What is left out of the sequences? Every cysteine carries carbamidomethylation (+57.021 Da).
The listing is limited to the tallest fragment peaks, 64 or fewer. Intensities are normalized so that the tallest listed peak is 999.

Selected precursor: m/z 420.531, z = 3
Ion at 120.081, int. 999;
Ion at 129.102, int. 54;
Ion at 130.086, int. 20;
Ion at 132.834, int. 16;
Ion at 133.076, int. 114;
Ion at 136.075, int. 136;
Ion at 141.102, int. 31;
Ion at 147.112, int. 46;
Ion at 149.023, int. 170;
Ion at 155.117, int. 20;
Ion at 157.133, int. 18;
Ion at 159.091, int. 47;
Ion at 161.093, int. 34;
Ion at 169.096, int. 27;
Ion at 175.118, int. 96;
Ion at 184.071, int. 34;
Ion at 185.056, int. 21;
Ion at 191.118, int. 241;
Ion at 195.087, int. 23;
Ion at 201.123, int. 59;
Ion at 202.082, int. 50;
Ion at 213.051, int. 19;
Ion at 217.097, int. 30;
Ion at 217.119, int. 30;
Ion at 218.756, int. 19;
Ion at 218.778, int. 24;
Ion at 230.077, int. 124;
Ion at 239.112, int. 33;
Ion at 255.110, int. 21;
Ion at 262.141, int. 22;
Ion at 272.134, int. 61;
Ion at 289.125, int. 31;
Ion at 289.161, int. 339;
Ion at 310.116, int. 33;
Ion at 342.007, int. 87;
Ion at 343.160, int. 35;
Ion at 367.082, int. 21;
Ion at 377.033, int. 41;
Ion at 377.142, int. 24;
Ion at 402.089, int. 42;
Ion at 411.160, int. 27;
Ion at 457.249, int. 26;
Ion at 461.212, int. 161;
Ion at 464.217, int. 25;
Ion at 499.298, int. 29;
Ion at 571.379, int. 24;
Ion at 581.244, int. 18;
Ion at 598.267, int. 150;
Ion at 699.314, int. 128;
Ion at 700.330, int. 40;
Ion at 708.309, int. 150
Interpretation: AFNDLTHGDNR - 99%
Mods: none; Chemical formula: C52H78N18O19; Calculated mass: 1258.5691 Da; Cleavages seen: 6 of 10; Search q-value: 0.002; Neutral mass: 1258.571 Da
Interpreted peaks: 175.118 (y1), 289.161 (y2), 461.212 (y4), 598.267 (y5), 699.314 (y6), 464.217 (y8(2+)), 272.134 (y2-NH3), 581.244 (y5-NH3), 191.118 (a2), 195.087 (int HG), 202.082 (int ND-CO), 230.077 (int ND), 239.112 (int TH), 310.116 (int HGD), 343.160 (int NDL), 377.142 (int FND), 411.160 (int THGD), 120.081 (imm F)

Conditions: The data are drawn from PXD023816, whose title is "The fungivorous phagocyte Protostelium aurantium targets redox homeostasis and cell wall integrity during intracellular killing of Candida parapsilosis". The study covers Lodderomyces parapsilosis and Planoprotostelium fungivorum. Recorded for this sample: material: amoeba trophozoite cytoplasmic granules; medium: 2 mM phosphate buffer with Candida parapsilosis as food; extract: 2% acetic acid extract of membrane pellet, 10 kDa concentrated. The proteins were cleaved with trypsin. Spectra from Q Exactive HF.